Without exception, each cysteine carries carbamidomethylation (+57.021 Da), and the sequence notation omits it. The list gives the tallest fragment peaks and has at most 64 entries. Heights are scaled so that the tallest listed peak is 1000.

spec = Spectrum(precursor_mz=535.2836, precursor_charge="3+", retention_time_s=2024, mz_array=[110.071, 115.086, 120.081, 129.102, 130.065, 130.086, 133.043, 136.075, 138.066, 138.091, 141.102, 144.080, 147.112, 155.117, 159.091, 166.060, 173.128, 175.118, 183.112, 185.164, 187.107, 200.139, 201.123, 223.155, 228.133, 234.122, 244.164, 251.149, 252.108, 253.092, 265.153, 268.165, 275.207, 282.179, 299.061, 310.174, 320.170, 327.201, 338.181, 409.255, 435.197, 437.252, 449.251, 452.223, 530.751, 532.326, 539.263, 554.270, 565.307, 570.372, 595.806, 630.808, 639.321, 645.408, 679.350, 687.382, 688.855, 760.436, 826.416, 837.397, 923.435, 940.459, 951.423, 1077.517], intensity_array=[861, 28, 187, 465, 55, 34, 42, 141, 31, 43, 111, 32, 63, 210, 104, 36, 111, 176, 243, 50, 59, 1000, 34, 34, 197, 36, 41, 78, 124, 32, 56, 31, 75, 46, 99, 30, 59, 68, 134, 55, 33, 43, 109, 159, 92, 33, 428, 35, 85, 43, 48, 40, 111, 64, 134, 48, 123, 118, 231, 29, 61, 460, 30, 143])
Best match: NLVSIHNFNINYR [0.99]
Modifications: none | Molecular formula: C72H110N22O20 | Calculated monoisotopic mass: 1602.8267 Da | Bond coverage: 11 of 12 | From protein: Bone marrow proteoglycan (PRG2, P13727) | Location: 132-144 | Protein's organism: Homo sapiens | Order taken from the database: N1-L2
Marked peaks: 110.07: imm(H), 120.08: imm(F), 136.08: imm(Y), 173.13: internal-SI-28, 175.12: y1, 183.11: internal-SI-18, 187.11: internal-VS, 200.14: a2, 201.12: internal-SI, 223.16: internal-IH-28, 228.13: b2, 251.15: internal-IH, 252.11: internal-HN, 310.17: b3-17, 320.17: y2-18, 327.20: b3, 338.18: y2, 435.20: y3-17, 437.25: internal-VSIH, 452.22: y3, 530.75: y8-17^2+, 539.26: y8^2+, 565.31: y4, 595.81: y9^2+, 630.81: y10-17^2+, 639.32: y10^2+, 679.35: y5, 688.86: y11^2+, 826.42: y6, 923.44: y7-17, 940.46: y7, 1077.52: y8

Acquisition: This sample is of Homo sapiens origin. Conditions of this sample: material: urine; clinical group: healthy; extract: protein fraction (ultrafiltration retentate, digested); fraction: fraction 7-9; method: LC-MS/MS, Q Exactive. Fragment ions were generated by HCD.